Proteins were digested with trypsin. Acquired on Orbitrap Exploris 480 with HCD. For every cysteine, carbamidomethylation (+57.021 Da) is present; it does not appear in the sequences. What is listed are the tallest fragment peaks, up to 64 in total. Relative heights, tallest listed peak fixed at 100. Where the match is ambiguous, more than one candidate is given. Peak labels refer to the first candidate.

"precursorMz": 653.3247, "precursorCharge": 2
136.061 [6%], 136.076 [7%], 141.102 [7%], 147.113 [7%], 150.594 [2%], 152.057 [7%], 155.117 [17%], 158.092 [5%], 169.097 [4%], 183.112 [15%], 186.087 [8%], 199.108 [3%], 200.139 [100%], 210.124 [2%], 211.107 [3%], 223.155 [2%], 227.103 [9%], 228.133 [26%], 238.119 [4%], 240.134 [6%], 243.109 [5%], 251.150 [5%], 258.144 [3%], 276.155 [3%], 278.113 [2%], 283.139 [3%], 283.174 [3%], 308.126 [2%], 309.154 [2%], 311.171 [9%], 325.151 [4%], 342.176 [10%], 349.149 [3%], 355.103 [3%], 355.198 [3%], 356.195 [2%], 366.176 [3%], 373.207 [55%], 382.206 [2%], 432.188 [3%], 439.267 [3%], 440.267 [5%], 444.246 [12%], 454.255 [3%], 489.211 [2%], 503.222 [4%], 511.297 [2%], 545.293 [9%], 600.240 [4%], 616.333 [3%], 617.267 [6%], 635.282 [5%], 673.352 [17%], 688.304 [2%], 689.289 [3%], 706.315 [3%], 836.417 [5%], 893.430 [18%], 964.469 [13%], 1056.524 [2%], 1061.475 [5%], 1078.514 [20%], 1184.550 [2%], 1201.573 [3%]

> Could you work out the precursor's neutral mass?
1304.635 Da = 2 × (m/z − 1.00728).

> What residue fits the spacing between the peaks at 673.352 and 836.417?
The distance between the peaks is 163.065, which fits the residue mass of tyrosine (Y), 163.063.

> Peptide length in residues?
A total of 13 residues.

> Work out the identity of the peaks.
147.113 [y1] | 276.155 [y2] | 373.207 [y3] | 444.246 [y4] | 545.293 [y5] | 616.333 [y6] | 673.352 [y7] | 836.417 [y8] | 893.430 [y9] | 964.469 [y10] | 1078.514 [y11] | 228.133 [b2] | 342.176 [b3] | 258.144 [y2-H2O] | 355.198 [y3-H2O] | 210.124 [b2-H2O] | 211.107 [b2-NH3] | 325.151 [b3-NH3] | 200.139 [a2] | 141.102 [internal-AP-CO] | 158.092 [internal-NA-CO] | 169.097 [internal-AP] | 186.087 [internal-NA] | 199.108 [internal-PE-CO] | 227.103 [internal-PE] | 243.109 [internal-NAG] | 278.113 [internal-GYG] | 349.149 [internal-AGYG] | 356.195 [internal-INAG] | 136.076 [immonium Y]

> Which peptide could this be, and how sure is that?
#1 NINAGYGATAPEK: 99%

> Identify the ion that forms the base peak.
The peak at m/z 200.139 comes from a2, that is, the first 2 residues (NI), charge 1+, minus CO.

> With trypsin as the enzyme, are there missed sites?
It has none.

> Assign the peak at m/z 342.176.
You are looking at b3 at m/z 342.176, which corresponds to the first 3 residues (NIN), charge 1+.

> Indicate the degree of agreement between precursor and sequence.
Calculation gives m/z 653.3253, hence an error of -0.9 ppm.